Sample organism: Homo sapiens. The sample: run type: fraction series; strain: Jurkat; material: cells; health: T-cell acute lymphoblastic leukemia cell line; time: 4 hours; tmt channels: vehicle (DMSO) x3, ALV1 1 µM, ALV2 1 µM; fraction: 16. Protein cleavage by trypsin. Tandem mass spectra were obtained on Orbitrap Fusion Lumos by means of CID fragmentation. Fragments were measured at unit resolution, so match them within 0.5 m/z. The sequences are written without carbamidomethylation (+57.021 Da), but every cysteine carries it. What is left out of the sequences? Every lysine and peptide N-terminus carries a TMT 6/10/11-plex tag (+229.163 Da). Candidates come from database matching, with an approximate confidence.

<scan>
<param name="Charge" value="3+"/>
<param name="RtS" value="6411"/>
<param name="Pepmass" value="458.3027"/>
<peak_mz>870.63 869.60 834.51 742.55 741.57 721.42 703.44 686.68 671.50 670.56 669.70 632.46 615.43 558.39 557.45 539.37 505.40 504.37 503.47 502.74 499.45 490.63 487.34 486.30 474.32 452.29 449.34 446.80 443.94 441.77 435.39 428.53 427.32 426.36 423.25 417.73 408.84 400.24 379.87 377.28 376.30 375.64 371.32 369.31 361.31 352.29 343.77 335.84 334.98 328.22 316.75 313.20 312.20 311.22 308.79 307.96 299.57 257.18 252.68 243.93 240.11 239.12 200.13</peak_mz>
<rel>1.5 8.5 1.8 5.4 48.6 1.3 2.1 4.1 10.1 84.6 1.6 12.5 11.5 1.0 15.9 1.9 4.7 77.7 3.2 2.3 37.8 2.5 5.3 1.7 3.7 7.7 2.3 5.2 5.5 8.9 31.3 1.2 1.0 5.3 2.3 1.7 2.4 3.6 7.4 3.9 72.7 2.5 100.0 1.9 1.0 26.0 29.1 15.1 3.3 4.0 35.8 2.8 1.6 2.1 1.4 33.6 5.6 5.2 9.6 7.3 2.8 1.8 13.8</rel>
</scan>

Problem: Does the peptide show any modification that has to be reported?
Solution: No, none.

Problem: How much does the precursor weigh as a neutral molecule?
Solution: 1371.886 Da. Working: subtract the proton mass 1.00728 from the m/z, then multiply by 3.

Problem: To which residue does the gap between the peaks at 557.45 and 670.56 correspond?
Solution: Observed 113.11, residue mass 113.08, matched to leucine or isoleucine (L/I).

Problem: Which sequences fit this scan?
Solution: LTLLAQQK
Certainty: very high, 99%

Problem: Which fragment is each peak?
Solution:
| m/z | ion |
|---|---|
| 376.30 | y1 |
| 504.37 | y2 |
| 252.68 | y2++ |
| 632.46 | y3 |
| 316.75 | y3++ |
| 703.44 | y4 |
| 352.29 | y4++ |
| 408.84 | y5++ |
| 557.45 | b3 |
| 670.56 | b4 |
| 335.84 | b4++ |
| 741.57 | b5 |
| 371.32 | b5++ |
| 869.60 | b6 |
| 435.39 | b6++ |
| 499.45 | b7++ |
| 487.34 | y2-NH3 |
| 615.43 | y3-NH3 |
| 377.28 | y1 M+1 |
| 505.40 | y2 M+1 |
| 558.39 | b3 M+1 |
| 671.50 | b4 M+1 |
| 742.55 | b5 M+1 |
| 870.63 | b6 M+1 |

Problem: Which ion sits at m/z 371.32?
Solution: The ion observed at m/z 371.32 is b5++. It represents the first 5 residues (LTLLA), charge 2+.

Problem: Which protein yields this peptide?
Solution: Long-chain-fatty-acid--CoA ligase 4 (ACSL4, O60488), residues 623 to 630.